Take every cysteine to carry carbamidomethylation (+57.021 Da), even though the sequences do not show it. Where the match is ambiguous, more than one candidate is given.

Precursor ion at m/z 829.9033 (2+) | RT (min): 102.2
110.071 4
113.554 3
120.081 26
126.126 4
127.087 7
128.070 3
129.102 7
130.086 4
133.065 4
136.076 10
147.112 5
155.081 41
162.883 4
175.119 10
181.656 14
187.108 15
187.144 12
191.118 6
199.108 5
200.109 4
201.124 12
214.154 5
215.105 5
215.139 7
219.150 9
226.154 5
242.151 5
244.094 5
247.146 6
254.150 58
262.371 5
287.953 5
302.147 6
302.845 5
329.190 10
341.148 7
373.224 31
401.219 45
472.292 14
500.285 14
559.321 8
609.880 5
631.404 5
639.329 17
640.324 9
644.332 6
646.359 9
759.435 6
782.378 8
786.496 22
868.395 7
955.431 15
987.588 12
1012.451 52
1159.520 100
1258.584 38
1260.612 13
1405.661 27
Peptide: PGVFVFGSNDYFGPR
Confidence: confident
Next best: n/a
Modifications: none
Chemical formula: C79H107N19O21
Error: +1.9 ppm
Explained intensity: 67%
Organism: Mycobacterium tuberculosis
Fragment annotation:
| m/z | ion |
|---|---|
| 175.12 | y(1) |
| 329.19 | y(3) |
| 639.33 | y(5) |
| 868.40 | y(7) |
| 955.43 | y(8) |
| 1012.45 | y(9) |
| 1159.52 | y(10) |
| 1258.58 | y(11) |
| 1405.66 | y(12) |
| 155.08 | b(2) |
| 254.15 | b(3) |
| 401.22 | b(4) |
| 500.29 | b(5) |
| 127.09 | a(2) |
| 226.15 | a(3) |
| 373.22 | a(4) |
| 472.29 | a(5) |
| 219.15 | internal VF-CO |
| 247.15 | internal VF |
| 120.08 | immonium F |
| 136.08 | immonium Y |

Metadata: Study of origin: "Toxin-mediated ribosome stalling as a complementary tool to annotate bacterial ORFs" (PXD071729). Species sampled: Mycobacterium tuberculosis H37Rv. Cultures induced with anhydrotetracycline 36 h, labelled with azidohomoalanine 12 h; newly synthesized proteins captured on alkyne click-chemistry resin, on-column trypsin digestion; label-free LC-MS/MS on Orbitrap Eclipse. The protease here was trypsin. Which instrument? Orbitrap Eclipse.